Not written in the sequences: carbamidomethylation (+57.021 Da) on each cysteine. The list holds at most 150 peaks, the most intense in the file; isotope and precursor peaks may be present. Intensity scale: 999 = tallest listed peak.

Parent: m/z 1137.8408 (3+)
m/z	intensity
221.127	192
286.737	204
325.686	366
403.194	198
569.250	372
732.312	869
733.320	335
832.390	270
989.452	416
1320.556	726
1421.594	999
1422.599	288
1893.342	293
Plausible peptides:
- ATFTADTSSNTAYMQLSSLTSEDSAVYYCAR, probability 60%
Precursor neutral mass: 3410.501 Da
Fragment assignments: 403.194 [b4-H2O] | 569.250 [y4] | 732.312 [y5] | 733.320 [y5 iso1] | 989.452 [y8] | 1320.556 [y11] | 1421.594 [y12] | 1422.599 [y12 iso1]

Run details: The peptides come from proteins digested with trypsin. Which instrument and fragmentation? Q Exactive and HCD.